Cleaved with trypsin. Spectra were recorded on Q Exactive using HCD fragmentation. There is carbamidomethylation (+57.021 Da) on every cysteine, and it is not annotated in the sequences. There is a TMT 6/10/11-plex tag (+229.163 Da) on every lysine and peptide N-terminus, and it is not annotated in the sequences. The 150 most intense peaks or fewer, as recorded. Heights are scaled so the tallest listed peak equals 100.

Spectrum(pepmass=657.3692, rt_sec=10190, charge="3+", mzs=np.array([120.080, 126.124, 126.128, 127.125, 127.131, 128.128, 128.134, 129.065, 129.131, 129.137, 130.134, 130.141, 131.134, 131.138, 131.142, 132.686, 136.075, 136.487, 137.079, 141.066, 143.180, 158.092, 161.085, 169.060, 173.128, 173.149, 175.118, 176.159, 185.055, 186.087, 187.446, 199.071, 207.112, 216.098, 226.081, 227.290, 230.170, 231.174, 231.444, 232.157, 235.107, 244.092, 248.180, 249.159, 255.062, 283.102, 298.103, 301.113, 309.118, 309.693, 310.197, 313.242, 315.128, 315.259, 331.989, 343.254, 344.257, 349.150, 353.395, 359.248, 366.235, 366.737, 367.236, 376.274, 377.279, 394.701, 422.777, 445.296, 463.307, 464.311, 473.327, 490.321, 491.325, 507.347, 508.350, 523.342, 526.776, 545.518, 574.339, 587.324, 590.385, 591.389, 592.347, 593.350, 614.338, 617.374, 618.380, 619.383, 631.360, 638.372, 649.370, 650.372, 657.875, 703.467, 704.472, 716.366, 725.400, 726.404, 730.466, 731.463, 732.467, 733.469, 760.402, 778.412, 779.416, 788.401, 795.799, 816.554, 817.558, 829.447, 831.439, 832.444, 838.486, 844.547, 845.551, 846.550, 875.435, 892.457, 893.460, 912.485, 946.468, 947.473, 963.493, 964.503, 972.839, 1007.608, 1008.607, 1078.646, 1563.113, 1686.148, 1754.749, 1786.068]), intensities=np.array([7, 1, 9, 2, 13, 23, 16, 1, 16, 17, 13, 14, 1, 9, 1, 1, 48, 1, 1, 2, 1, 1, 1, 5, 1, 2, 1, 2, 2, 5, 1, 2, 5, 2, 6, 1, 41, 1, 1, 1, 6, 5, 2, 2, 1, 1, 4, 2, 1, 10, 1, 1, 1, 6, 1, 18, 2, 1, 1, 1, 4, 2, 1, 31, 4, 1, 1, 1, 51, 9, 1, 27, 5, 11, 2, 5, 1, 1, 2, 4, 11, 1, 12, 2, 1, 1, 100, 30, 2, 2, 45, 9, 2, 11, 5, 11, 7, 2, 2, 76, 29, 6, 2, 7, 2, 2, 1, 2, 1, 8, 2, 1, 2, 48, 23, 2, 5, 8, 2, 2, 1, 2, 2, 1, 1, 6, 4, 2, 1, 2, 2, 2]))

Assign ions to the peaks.
376.274 (y(1)), 463.307 (y(2)), 232.157 (y(2)++), 592.347 (y(3)), 649.370 (y(4)), 778.412 (y(5)), 892.457 (y(6)), 963.493 (y(7)), 343.254 (b(1)), 490.321 (b(2)), 618.380 (b(3)), 731.463 (b(4)), 844.547 (b(5)), 1007.608 (b(6)), 1078.646 (b(7)), 359.248 (y(1)-NH3), 445.296 (y(2)-H2O), 574.339 (y(3)-H2O), 631.360 (y(4)-H2O), 760.402 (y(5)-H2O), 875.435 (y(6)-NH3), 946.468 (y(7)-NH3), 315.259 (a(1)), 590.385 (a(3)), 703.467 (a(4)), 816.554 (a(5)), 158.092 (int. AN-CO), 186.087 (int. AN), 207.112 (int. YA-CO), 216.098 (int. NE-CO), 226.081 (int. NE-H2O), 235.107 (int. YA), 244.092 (int. NE), 283.102 (int. NEG-H2O), 301.113 (int. NEG), 315.128 (int. ANE), 349.150 (int. YAN), 120.080 (imm(F)), 136.075 (imm(Y)), 230.170 (tag ion), 126.124 (reporter), 126.128 (reporter), 127.125 (reporter), 127.131 (reporter), 128.128 (reporter), 128.134 (reporter), 129.131 (reporter), 129.137 (reporter), 130.134 (reporter), 130.141 (reporter), 131.134 (reporter), 131.138 (reporter), 131.142 (reporter), 137.079 (imm(Y) 13C), 231.174 (tag ion 13C), 344.257 (b(1) 13C), 377.279 (y(1) 13C), 464.311 (y(2) 13C), 491.325 (b(2) 13C), 591.389 (a(3) 13C), 593.350 (y(3) 13C), 619.383 (b(3) 13C), 650.372 (y(4) 13C), 704.472 (a(4) 13C), 732.467 (b(4) 13C), 733.469 (b(4) 13C2), 779.416 (y(5) 13C), 817.558 (a(5) 13C), 845.551 (b(5) 13C), 846.550 (b(5) 13C2), 893.460 (y(6) 13C), 947.473 (y(7)-NH3 13C), 964.503 (y(7) 13C), 1008.607 (b(6) 13C)

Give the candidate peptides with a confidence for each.
IFQILYANEGESK - near certain